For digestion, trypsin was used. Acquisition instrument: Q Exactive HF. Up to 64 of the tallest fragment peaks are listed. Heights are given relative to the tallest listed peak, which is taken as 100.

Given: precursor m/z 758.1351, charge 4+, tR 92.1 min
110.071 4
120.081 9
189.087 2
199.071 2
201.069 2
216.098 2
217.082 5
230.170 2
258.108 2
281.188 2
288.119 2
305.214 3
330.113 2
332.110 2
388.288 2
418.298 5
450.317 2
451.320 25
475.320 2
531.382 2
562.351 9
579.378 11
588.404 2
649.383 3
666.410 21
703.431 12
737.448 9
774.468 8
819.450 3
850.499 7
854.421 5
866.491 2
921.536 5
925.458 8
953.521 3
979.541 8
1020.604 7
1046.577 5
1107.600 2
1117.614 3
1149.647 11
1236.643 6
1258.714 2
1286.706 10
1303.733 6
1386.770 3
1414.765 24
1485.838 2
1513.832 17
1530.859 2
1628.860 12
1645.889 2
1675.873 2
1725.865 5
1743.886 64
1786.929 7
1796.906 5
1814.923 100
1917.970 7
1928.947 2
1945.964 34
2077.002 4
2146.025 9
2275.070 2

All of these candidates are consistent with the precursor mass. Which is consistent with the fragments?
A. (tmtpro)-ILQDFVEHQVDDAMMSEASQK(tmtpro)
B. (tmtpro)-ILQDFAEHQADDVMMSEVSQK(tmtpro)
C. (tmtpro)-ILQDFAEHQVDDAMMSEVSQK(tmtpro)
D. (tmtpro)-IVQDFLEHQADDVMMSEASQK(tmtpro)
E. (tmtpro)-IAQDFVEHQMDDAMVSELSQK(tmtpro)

The answer is A. b and y ions with a match: 20 for A, 8 for B, 8 for C, 14 for D and 5 for E.

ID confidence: 99%
Ion assignments:
mz,ion
110.07,imm(H)
120.08,imm(F)
189.09,internal-SE-28
199.07,internal-SE-18
216.10,internal-SQ
217.08,internal-SE
288.12,internal-SEA
305.21,tag ion
418.30,b1
451.32,y1
531.38,b2
562.35,y2-17
579.38,y2
649.38,y3-17
666.41,y3
737.45,y4
774.47,b4
866.49,y5
921.54,b5
953.52,y6
1020.60,b6
1149.65,b7
1258.71,a8
1286.71,b8
1386.77,a9
1414.77,b9
1485.84,a10
1513.83,b10
1628.86,b11
1725.87,b12-18
1743.89,b12
1786.93,a13
1796.91,b13-18
1814.92,b13
1917.97,a14
1928.95,b14-17
1945.96,b14
2077.00,b15
2146.03,b16-18
2275.07,b17-18